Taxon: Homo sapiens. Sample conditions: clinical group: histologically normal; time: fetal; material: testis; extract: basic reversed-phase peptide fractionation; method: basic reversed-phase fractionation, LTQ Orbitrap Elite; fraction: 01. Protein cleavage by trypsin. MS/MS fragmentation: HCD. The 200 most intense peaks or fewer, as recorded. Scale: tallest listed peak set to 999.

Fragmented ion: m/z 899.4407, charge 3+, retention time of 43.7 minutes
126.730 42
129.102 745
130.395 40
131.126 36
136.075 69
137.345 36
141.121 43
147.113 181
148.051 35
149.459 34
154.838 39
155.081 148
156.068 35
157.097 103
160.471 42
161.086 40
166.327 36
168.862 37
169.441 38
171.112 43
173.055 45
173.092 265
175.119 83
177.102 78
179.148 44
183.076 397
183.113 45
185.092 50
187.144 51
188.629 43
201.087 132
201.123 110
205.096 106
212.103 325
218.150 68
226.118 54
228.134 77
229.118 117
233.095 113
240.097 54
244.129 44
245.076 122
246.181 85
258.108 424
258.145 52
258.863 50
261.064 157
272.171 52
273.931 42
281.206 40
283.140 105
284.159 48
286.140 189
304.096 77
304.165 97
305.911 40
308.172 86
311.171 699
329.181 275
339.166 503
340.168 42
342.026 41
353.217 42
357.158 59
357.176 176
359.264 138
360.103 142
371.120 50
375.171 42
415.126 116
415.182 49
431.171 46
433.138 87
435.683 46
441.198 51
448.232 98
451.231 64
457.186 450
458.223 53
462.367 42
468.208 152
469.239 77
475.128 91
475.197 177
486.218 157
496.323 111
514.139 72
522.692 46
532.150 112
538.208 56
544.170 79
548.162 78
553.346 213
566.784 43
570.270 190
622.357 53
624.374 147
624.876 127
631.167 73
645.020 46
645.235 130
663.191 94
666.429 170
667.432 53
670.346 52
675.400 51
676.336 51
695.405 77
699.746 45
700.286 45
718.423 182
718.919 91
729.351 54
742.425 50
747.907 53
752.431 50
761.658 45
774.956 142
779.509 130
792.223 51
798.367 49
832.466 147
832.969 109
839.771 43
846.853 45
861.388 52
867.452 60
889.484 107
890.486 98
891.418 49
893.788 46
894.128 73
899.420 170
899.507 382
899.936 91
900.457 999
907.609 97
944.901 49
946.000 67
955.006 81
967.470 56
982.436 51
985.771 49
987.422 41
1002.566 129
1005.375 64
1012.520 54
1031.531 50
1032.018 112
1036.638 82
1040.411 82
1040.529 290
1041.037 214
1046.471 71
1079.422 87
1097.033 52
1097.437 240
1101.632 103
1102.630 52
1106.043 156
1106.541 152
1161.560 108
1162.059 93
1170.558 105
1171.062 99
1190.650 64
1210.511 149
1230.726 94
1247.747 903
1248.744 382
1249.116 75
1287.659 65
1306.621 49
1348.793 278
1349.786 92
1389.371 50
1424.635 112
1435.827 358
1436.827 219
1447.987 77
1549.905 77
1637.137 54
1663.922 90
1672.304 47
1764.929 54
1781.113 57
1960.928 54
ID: EAGVEMGDEDDLSTPNEKLLGHLVK
Est. probability: 99%
Not ruled out: none
Modifications: none; Molecular formula: C114H186N30O43S; Theoretical neutral mass: 2695.3011 Da; Matched intensity: 53%; Residues whose order the peaks leave open: E1-A2, G7-D10, P15-N16
Peaks accounted for: 129.10 (y1-H2O); 147.11 (y1); 157.10 (int(GV)); 171.11 (int(LG)); 173.06 (int(GD)); 173.09 (a2); 183.08 (b2-H2O); 183.11 (int(LS-H2O)); 201.09 (b2); 201.12 (int(LS)); 212.10 (int(PN)); 228.13 (int(AGV)); 229.12 (int(VE)); 240.10 (b3-H2O); 245.08 (int(DE)); 246.18 (y2); 258.11 (b3); 258.15 (int(EK)); 286.14 (int(GVE)); 304.10 (int(MGD)); 308.17 (int(LGH)); 329.18 (a4); 339.17 (b4-H2O); 340.17 (b4-H2O M+1); 357.18 (b4); 359.26 (y3); 360.10 (int(DED)); 433.14 (int(EMGD)); 458.22 (a5); 468.21 (b5-H2O); 469.24 (int(PNEK)); 475.13 (int(DEDD)); 486.22 (b5); 496.32 (y4); 553.35 (y5); 624.37 (y11++); 624.88 (y11++ M+1); 666.43 (y6); 667.43 (y6 M+1); 695.41 (int(PNEKLL)); 718.42 (y13++); 718.92 (y13++ M+1); 774.96 (y14++); 779.51 (y7); 832.47 (y15++); 832.97 (y15++ M+1); 907.61 (y8); 946.00 (y17-NH3++); 1031.53 (y19-H2O++); 1032.02 (y19-NH3++); 1036.64 (y9); 1040.53 (y19++); 1041.04 (y19++ M+1); 1097.03 (y20-H2O++); 1106.04 (y20++); 1106.54 (y20++ M+1); 1161.56 (y21-H2O++); 1162.06 (y21-H2O++ M+1); 1170.56 (y21++); 1171.06 (y21++ M+1); 1230.73 (y11-NH3); 1247.75 (y11); 1248.74 (y11 M+1); 1348.79 (y12); 1349.79 (y12 M+1); 1435.83 (y13); 1436.83 (y13 M+1); 1663.92 (y15)